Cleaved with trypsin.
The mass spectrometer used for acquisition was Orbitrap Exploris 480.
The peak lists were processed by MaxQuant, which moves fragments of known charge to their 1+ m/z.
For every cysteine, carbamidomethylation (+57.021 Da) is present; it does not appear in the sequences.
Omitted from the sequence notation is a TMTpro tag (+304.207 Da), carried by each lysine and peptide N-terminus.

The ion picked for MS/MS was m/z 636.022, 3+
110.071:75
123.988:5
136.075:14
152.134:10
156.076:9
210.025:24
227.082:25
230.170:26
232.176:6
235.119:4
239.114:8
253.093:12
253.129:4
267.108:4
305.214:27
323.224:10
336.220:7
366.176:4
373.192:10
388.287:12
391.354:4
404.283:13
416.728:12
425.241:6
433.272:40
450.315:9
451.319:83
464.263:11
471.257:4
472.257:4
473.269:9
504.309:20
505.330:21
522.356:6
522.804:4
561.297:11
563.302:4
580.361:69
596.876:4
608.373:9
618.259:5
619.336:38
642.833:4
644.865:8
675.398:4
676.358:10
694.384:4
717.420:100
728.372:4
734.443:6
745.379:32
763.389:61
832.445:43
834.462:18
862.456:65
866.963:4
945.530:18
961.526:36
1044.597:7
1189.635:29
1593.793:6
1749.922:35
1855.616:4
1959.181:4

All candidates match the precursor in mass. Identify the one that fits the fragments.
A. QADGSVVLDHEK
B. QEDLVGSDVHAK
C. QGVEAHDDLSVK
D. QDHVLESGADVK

Pick A, QADGSVVLDHEK. Matched ions (b and y): 18 for A, 4 for B, 3 for C and 3 for D.

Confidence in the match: almost certain, 99%
Explained peaks: 451.319 = y1; 580.361 = y2; 717.420 = y3; 832.445 = y4; 416.728 = y4(2+); 945.530 = y5; 473.269 = y5(2+); 1044.597 = y6; 522.804 = y6(2+); 433.272 = b1; 504.309 = b2; 619.336 = b3; 676.358 = b4; 763.389 = b5; 862.456 = b6; 961.526 = b7; 1189.635 = b9; 728.372 = b11(2+); 464.263 = y5-18(2+); 745.379 = b5-18; 834.462 = a6; 239.114 = int(HE-28); 253.093 = int(DH); 267.108 = int(HE); 366.176 = int(LDH); 110.071 = imm. H; 305.214 = whole tag